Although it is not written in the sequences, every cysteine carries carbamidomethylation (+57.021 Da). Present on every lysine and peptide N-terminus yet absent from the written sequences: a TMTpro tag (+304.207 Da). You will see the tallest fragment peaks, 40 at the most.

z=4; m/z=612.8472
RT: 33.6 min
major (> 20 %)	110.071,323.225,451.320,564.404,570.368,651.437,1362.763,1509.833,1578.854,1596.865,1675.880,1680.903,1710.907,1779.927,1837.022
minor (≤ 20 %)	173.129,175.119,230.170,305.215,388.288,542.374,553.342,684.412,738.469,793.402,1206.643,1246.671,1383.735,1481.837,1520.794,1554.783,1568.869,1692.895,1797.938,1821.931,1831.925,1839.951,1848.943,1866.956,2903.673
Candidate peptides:
  KHNTGTDFSNSSIK (prob. 99%)
Modifications: only the fixed ones
Chemical formula: C88[13C]21H177N23[15N]6O33
Error: +0.3 ppm
Share of listed intensity explained: 58%
From protein: Deubiquitinating protein VCPIP1 (Vcpip1, Q8CF97)
Residues: 1052-1065
Order taken from the database: K1-D7
Labelled peaks:
451.320: y1
564.404: y2
651.437: y3
738.469: y4
1362.763: b7
1509.833: b8
1596.865: b9
1710.907: b10
1797.938: b11
1578.854: b9-H2O
1692.895: b10-H2O
1779.927: b11-H2O
1866.956: b12-H2O
1481.837: a8
1568.869: a9
110.071: imm. H
305.215: whole tag

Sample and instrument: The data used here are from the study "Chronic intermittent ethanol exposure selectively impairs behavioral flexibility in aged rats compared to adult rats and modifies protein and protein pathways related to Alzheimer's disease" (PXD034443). Sample: Rattus norvegicus. Sample details: material: hippocampus; time: young adult (8 weeks old at start); tmt mix: ethanol gavage and water gavage rats; fraction: 11. Proteins were cut into peptides with trypsin. The spectra were recorded on Q Exactive HF.